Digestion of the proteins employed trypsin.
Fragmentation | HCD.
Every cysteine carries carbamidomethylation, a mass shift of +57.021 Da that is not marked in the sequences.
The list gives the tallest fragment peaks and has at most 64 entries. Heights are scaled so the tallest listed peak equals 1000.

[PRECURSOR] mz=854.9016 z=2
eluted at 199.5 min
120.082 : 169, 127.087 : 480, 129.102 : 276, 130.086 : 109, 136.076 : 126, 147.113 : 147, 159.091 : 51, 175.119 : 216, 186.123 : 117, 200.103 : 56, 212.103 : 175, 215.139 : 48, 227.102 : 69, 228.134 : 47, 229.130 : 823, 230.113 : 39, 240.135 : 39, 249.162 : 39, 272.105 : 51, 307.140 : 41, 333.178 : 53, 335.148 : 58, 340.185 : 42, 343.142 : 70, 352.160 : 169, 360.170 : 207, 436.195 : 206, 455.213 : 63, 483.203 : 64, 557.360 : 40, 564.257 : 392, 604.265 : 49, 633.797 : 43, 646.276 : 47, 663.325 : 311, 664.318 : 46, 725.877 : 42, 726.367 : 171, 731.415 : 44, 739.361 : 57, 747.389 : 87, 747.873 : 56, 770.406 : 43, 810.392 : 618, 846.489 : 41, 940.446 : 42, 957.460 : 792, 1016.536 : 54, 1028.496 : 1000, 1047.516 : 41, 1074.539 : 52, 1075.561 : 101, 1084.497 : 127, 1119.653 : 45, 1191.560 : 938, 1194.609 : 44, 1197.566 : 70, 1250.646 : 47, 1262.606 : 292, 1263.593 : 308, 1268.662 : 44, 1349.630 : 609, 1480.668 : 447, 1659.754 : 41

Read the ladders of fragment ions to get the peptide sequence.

The precursor at m/z 854.9016 with charge 2+ has a neutral mass of 1707.789 Da.

y ions, from the C-terminus, starting at water plus a proton (19.018):
y1 175.119: +156.101 = R
y2 335.148: +160.029 = C(+57.02)
y3 436.195: +101.047 = T
y4 564.257: +128.062 = Q
y5 663.325: +99.068 = V
y6 810.392: +147.067 = F
y7 957.460: +147.068 = F
y8 1028.496: +71.036 = A
y9 1191.560: +163.064 = Y
y10 1262.606: +71.046 = A
y11 1349.630: +87.024 = S
y12 1480.668: +131.038 = M
Spacing between the final y ion and MH+: 228.13 = a mass that would fit D + L/I, or E + V

b series, N-terminal residue first, counted from a proton (1.007):
b2 229.130: +228.123 = a mass that would fit D + L/I, or E + V
b3 360.170: +131.040 = M

Putting the steps together: [gap 228.123]MSAYAFFVQTCR. This is not a full sequence.

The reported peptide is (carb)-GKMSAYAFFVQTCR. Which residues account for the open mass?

(carb)-GK accounts for the 228.123 gap (calc. 228.122).
Whole peptide: calculated 1707.786 Da, measured 1707.789.

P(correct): 0.99
Peak identities: {"1028.496": "y8", "1191.560": "y9", "229.130": "b2", "957.460": "y7", "810.392": "y6", "1349.630": "y11", "1480.668": "y12", "564.257": "y4", "663.325": "y5", "1262.606": "y10", "175.119": "y1", "360.170": "b3", "436.195": "y3", "212.103": "b2-17", "120.082": "imm. F", "136.076": "imm. Y", "343.142": "b3-17", "335.148": "y2", "228.134": "int VQ", "230.113": "int QT"}